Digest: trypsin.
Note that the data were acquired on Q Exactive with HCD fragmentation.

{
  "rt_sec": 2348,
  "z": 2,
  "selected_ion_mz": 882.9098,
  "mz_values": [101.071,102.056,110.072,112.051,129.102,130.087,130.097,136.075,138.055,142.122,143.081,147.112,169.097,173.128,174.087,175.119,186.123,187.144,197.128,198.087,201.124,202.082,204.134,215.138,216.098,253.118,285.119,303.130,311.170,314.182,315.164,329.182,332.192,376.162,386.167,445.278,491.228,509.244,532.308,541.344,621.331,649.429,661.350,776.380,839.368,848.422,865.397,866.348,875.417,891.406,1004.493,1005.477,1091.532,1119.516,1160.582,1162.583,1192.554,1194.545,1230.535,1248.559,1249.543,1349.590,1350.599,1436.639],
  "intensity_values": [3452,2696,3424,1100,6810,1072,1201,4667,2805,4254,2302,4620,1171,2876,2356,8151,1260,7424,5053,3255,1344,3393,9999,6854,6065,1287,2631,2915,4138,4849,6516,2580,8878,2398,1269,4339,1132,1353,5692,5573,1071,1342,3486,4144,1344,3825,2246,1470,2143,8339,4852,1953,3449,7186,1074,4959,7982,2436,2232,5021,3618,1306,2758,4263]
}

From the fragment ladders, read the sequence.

The neutral mass is 1763.805 Da for the 2+ precursor at m/z 882.9098.

The y series is read from the C-terminus and starts from water plus a proton (19.018):
y1 147.112: +128.094 = K
y2 204.134: +57.022 = G
y3 332.192: +128.058 = Q
y4 445.278: +113.086 = L/I
y5 532.308: +87.030 = S
y6 661.350: +129.042 = E
y7 776.380: +115.030 = D
y8 891.406: +115.026 = D
y9 1004.493: +113.087 = L/I
y10 1119.516: +115.023 = D
y11 1248.559: +129.043 = E
y12 1349.590: +101.031 = T
y13 1436.639: +87.049 = S
Subtracting the last y ion from MH+: 328.17 = a gap (residues unknown)

b ladder from the N-terminus, baseline proton = 1.007:
b2 215.138: +214.131 = a gap that may be L/I + T (this step gives no order)
b3 329.182: +114.044 = N

Result: [214.131]NSTEDLDDESLQGK, incomplete where a mass is shown. Leu and Ile weigh the same, so both are written L.

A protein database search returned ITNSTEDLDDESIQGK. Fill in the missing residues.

Gap 214.131 -> IT (214.132)
Whole peptide: calculated 1763.806 Da, measured 1763.805.

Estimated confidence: very strong
Fragment assignments:
mz,ion
101.071,Imm-Q
102.056,Imm-E
129.102,y_1-H2O
130.087,y_1-NH3
147.112,y_1
173.128,SI-CO internal
174.087,NS-CO internal
186.123,y_2-H2O
187.144,a_2
197.128,b_2-H2O
198.087,TN-H2O internal
201.124,SI internal
202.082,NS internal
204.134,y_2
215.138,b_2
216.098,TN internal
285.119,TNS-H2O internal
303.130,TNS internal
311.170,b_3-H2O
314.182,y_3-H2O
315.164,y_3-NH3
329.182,b_3
332.192,y_3
445.278,y_4
532.308,y_5
661.350,y_6
776.380,y_7
891.406,y_8
1004.493,y_9
1119.516,y_10
1230.535,y_11-H2O
1248.559,y_11
1349.590,y_12
1436.639,y_13